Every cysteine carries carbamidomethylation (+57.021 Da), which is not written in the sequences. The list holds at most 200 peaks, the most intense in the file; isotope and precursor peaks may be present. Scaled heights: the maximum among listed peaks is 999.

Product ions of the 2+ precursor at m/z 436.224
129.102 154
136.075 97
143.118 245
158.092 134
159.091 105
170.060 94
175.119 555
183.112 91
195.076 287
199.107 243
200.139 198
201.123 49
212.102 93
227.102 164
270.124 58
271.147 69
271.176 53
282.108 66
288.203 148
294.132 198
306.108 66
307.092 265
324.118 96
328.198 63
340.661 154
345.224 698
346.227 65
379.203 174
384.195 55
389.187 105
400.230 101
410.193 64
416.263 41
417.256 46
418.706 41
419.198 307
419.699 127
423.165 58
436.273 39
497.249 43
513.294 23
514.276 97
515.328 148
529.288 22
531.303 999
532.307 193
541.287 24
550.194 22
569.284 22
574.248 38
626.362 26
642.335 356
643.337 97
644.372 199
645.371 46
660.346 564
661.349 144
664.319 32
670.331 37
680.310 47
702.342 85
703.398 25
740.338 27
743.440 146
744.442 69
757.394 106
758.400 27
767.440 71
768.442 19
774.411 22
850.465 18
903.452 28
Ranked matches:
1. NPEWGLR (prob. 0.99)
Modified residues: none
Molecular formula: C39H58N12O11
Backbone bonds with an ion: 6 of 6
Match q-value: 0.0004
Observed mass: 870.433 Da
Fragment assignments: 531.303 -> y4, 345.224 -> y3, 660.346 -> y5, 175.119 -> y1, 642.335 -> y5-H2O, 195.076 -> b2-NH3, 199.107 -> int(PE-CO), 532.307 -> y4 M+1, 379.203 -> y6++, 227.102 -> int(PE), 288.203 -> y2, 661.349 -> y5 M+1, 158.092 -> y1-NH3, 757.394 -> y6, 159.091 -> immonium W, 643.337 -> y5-H2O M+1, 514.276 -> y4-NH3, 324.118 -> b3-NH3, 212.102 -> b2, 346.227 -> y3 M+1, 328.198 -> y3-NH3, 271.176 -> y2-NH3, 680.310 -> b6-NH3, 758.400 -> y6 M+1, 513.294 -> y4-H2O

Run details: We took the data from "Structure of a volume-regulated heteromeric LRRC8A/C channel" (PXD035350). The study covers Homo sapiens and Mus musculus. Affinity-purified LRRC8A/C volume-regulated anion channel complexes from HEK293 cells (endogenous or overexpressed) were analysed by targeted mass spectrometry. Heavy-labelled reference peptides were used to determine the absolute ratio of LRRC8A to LRRC8C subunits. Digested with trypsin. Acquisition was done on Orbitrap Exploris 480.